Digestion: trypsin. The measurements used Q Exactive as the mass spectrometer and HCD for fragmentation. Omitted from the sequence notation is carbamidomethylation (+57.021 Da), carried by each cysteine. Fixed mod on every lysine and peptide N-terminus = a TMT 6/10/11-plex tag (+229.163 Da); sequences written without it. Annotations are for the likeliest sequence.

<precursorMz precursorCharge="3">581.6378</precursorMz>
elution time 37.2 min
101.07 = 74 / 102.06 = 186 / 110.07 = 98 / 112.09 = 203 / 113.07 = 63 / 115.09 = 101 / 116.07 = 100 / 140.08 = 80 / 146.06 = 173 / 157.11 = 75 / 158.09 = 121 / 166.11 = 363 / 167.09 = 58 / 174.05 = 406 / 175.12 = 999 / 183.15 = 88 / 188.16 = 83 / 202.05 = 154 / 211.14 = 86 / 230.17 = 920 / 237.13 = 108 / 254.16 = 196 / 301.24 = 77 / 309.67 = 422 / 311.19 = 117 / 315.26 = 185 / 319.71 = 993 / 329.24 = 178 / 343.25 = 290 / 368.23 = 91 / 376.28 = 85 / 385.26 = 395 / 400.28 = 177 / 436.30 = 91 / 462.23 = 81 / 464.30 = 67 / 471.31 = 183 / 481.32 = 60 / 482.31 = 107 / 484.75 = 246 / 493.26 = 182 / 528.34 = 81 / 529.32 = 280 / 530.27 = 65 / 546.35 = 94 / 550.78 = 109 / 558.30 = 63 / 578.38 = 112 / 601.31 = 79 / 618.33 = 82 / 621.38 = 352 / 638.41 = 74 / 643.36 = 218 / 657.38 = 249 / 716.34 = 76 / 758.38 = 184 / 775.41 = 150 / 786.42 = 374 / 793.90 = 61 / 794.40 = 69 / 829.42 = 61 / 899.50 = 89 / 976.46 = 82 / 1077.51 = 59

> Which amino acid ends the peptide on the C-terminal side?
R (arginine).

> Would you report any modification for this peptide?
Yes. To be listed: dioxidation on W6.

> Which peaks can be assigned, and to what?
101.07 immonium Q | 102.06 immonium E | 112.09 immonium R-NH3 | 157.11 y1-H2O | 158.09 y1-NH3 | 175.12 y1 | 183.15 internal-PL-CO | 211.14 internal-PL | 230.17 tag ion | 254.16 internal-PR | 311.19 y5-NH3 2+ | 315.26 a1 | 319.71 y5 2+ | 343.25 b1 | 368.23 y3-NH3 | 385.26 y3 | 464.30 internal-PRPL | 471.31 b2 | 484.75 y7-NH3 2+ | 493.26 y7 2+ | 528.34 b3 | 550.78 y8 2+ | 621.38 y5-NH3 | 638.41 y5 | 643.36 b4 | 758.38 b5 | 976.46 b6

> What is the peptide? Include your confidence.
IQGDDW[Dioxidation]EPRPLR
Estimated probability: 0.90

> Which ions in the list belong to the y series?
y1, y3, y5, y7 and y8.